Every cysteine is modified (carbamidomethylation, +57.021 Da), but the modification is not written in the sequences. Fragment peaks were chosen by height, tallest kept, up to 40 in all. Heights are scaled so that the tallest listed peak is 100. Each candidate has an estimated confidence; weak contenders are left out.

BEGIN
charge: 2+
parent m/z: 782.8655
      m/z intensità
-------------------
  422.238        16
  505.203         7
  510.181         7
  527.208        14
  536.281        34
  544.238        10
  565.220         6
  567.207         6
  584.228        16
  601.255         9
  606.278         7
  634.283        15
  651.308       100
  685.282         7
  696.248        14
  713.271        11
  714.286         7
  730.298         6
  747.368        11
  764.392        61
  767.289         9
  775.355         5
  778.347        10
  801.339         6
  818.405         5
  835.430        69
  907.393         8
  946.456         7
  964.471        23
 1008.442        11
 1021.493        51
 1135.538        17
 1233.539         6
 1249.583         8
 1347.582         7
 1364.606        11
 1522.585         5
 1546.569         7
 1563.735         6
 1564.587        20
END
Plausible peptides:
* SLDNNGEALN[+0.9840]NFQK: 80%
* SLDNNGEALNN[+0.9840]FQK: 15%
The site of the modification is ambiguous.
Taxon: Mus musculus
Matched peaks, taking the likeliest candidate: 422.24 (y3) | 505.20 (int(N[+0.9840]NFQ)) | 527.21 (b5-NH3) | 536.28 (y4) | 544.24 (b5) | 584.23 (b6-NH3) | 601.26 (b6) | 634.28 (y5-NH3) | 651.31 (y5) | 713.27 (b7-NH3) | 730.30 (b7) | 747.37 (y6-NH3) | 764.39 (y6) | 801.34 (b8) | 818.41 (y7-NH3) | 835.43 (y7) | 946.46 (y8-H2O) | 964.47 (y8) | 1021.49 (y9) | 1135.54 (y10) | 1249.58 (y11) | 1347.58 (y12-NH3) | 1364.61 (y12)

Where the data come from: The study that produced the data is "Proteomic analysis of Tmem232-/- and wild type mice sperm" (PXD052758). Source organism: Mus musculus. Proteolysis: trypsin. Acquisition was done on timsTOF Pro. The software merged each recognised isotope cluster into one peak at charge 1.